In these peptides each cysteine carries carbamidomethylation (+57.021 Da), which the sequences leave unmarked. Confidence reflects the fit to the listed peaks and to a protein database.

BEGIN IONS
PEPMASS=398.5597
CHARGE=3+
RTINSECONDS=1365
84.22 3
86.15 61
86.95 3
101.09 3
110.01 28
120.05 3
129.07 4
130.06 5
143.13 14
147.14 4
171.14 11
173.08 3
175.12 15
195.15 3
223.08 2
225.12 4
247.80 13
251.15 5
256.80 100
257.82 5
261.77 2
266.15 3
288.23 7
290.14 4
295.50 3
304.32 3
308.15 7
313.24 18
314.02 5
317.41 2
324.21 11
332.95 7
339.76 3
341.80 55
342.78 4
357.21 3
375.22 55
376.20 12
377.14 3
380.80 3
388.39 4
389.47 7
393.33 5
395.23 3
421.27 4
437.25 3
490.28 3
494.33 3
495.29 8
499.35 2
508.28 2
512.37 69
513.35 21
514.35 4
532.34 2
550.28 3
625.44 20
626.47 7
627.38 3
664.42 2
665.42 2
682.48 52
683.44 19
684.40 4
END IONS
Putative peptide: LGHELQQAGLK
P(correct): 0.90
Modified residues: none; Formula: C52H88N16O16; Backbone bonds with an ion: 6 of 10; Precursor neutral mass: 1192.657 Da
Assigned peaks: y1 (147.14); y4 (388.39); y9^2+ (512.37); y9^3+ (341.80); b2 (171.14); b3 (308.15); b4 (437.25); b5 (550.28); a2 (143.13); imm L/I (86.15); imm H (110.01)

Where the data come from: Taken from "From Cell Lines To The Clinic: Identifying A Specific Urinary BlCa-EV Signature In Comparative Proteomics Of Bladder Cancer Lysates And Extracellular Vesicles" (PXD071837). The sample material stems from Homo sapiens. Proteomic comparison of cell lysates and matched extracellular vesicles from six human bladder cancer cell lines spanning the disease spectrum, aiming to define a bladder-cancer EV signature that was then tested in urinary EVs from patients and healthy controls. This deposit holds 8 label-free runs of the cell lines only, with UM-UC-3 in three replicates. Peptides were produced with trypsin as the protease. Acquired on Orbitrap Eclipse with HCD. The fragment scans are low resolution (about ±0.5 m/z).